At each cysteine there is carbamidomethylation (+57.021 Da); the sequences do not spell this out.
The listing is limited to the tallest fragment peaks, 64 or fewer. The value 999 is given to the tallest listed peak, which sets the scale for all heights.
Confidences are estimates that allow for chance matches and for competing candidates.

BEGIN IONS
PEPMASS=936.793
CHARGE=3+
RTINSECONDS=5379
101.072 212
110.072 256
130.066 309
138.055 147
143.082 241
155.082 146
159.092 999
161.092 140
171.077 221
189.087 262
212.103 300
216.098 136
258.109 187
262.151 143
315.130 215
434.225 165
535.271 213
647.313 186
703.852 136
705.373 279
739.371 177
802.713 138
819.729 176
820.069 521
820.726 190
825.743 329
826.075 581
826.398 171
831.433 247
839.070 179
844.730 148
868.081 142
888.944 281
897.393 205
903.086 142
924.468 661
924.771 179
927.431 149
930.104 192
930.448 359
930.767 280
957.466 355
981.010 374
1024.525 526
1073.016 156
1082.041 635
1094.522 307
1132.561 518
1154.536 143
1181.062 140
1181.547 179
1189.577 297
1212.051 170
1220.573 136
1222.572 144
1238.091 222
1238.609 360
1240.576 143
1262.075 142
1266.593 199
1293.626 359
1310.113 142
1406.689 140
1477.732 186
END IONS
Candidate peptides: {"STSGPNTDSLADALAIAQHHDAVTGTEK via the M+1 peak": "98%"}
Modifications: none | Elemental formula: C116H187N35O46 | Explained intensity: 62% | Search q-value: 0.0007 | Protein match: alpha-mannosidase (RchiOBHm_Chr2g0176481, A0A2P6S6P6) | Protein positions: 391-418 | Measured neutral mass: 2807.357 Da (M+1 peak)
What each peak is:
* 434.225 = y4
* 535.271 = y5
* 705.373 = y7
* 957.466 = y9
* 1094.522 = y10
* 1222.572 = y11
* 1293.626 = y12
* 647.313 = y12²⁺
* 1406.689 = y13
* 703.852 = y13²⁺
* 1477.732 = y14
* 739.371 = y14²⁺
* 831.433 = y16²⁺
* 888.944 = y17²⁺
* 924.468 = y18²⁺
* 981.010 = y19²⁺
* 1024.525 = y20²⁺
* 1082.041 = y21²⁺
* 1132.561 = y22²⁺
* 1189.577 = y23²⁺
* 1238.091 = y24²⁺
* 1310.113 = y26²⁺
* 189.087 = b2
* 1266.593 = b26²⁺
* 130.066 = y2-NH3²⁺
* 1073.016 = y21-H2O²⁺
* 1181.062 = y23-NH3²⁺
* 171.077 = b2-H2O
* 258.109 = b3-H2O
* 315.130 = b4-H2O
* 161.092 = a2
* 930.448 = precursor-H2O³⁺
* 930.767 = precursor-NH3³⁺
* 155.082 = GP internal
* 212.103 = PN internal
* 216.098 = NT internal
* 101.072 = imm(Q)
* 110.072 = imm(H)

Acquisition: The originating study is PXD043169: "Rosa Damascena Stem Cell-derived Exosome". Taxon: Rosa x damascena. Conditions of this sample: material: stem cell-derived exosome; extract: SDS-PAGE in-gel tryptic digest. The digesting enzyme was trypsin. The instrument used was Q Exactive.